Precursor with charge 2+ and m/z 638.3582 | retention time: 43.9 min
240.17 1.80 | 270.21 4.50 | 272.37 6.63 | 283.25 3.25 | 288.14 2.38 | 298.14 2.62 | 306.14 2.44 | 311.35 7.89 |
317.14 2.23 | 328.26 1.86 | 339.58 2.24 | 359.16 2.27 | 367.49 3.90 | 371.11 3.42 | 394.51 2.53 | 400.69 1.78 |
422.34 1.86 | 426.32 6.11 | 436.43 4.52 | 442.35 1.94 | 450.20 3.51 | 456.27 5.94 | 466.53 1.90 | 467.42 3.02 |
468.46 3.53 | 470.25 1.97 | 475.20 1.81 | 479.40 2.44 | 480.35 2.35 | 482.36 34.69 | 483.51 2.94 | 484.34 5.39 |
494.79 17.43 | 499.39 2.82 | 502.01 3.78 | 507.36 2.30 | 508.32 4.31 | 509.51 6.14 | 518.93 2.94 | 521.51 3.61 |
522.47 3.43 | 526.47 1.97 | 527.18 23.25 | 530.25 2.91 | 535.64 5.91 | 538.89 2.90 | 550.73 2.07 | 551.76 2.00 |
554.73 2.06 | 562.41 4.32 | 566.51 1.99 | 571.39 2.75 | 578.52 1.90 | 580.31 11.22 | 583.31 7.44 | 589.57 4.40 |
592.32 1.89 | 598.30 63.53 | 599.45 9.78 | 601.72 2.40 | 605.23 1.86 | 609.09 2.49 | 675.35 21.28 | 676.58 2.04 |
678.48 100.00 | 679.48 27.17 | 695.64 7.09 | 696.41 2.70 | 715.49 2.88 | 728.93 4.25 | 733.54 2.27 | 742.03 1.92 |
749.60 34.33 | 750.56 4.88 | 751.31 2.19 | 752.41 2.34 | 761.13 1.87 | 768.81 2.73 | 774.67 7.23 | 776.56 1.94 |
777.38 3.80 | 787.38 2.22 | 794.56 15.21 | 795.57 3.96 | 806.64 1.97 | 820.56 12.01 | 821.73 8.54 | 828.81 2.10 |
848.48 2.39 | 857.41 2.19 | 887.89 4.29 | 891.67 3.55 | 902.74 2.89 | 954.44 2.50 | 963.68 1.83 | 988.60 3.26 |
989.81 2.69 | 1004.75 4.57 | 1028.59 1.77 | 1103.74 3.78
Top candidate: ATDPAAAPVPLPR (confident, 99%)
Mods: none | Error: +2.8 ppm | Intensity explained: 60% | Bonds covered: 7 of 12 | Source protein: Voltage-gated hydrogen channel 1 (HVCN1, A0A8D2ACN5) | Protein positions: 70-82 | Species: Sus scrofa | Order not fixed by the main ion series: A1-T2, P4-A5, P8-V9, P10-L11, P12-R13
Explained peaks:
ion	m/z
b3-H2O	270.21
y2	272.37
b3	288.14
b5	456.27
y4	482.36
y4 isotope	483.51
y10^2+	494.79
b6	527.18
b7-H2O	580.31
b7	598.30
b7 isotope	599.45
y6	678.48
y6 isotope	679.48
y7	749.60
y7 isotope	750.56
b9	794.56
b9 isotope	795.57
y8	820.56
y10	988.60
b11	1004.75
y11	1103.74

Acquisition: The material is from Sus scrofa domesticus. Sample details: strain: Pietrain; material: epididymal spermatozoa; health: mature fertile; fraction: gel band 15; extract: SDS extraction, SDS-PAGE in-gel tryptic digest. Peptides were generated by digestion with trypsin. Fragmentation was carried out by CID, with LTQ Orbitrap Velos as the instrument. MS2 resolution: low (0.5 m/z tolerance).